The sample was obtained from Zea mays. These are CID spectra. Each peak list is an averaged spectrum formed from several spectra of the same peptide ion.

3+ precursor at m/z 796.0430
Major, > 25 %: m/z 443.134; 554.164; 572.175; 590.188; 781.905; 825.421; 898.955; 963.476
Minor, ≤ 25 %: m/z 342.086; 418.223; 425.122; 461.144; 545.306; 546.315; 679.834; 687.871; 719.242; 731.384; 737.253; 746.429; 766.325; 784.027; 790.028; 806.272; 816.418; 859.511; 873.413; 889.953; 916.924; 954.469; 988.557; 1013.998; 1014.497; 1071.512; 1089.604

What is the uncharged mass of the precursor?
First m/z − 1.00728, then × 3: 2385.107 Da.

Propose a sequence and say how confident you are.
EDDTEFSTSDAVTELTVKPSSK (prob. 99%)

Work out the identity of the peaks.
898.955 → y(17)(2+)
825.421 → y(16)(2+)
572.175 → b(5)-H2O
963.476 → y(18)(2+)
590.188 → b(5)
781.905 → y(15)(2+)
443.134 → b(4)-H2O
1014.497 → y(19)(2+) isotope
719.242 → b(6)-H2O
731.384 → y(14)(2+)
418.223 → y(4)
461.144 → b(4)
737.253 → b(6)
746.429 → y(7)
790.028 → parent-H2O(3+)
1071.512 → y(20)(2+)
1013.998 → y(19)(2+)
546.315 → y(5)
1089.604 → y(10)
342.086 → b(3)-H2O
687.871 → y(13)(2+)
859.511 → y(8)
806.272 → b(7)-H2O
954.469 → y(18)-H2O(2+)
988.557 → y(9)
816.418 → y(16)-H2O(2+)
545.306 → y(10)(2+)
889.953 → y(17)-H2O(2+)

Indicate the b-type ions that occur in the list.
b4, b5 and b6.

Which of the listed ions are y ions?
y4, y5, y7, y8, y9, y10, y13, y14, y15, y16, y17, y18, y19 and y20.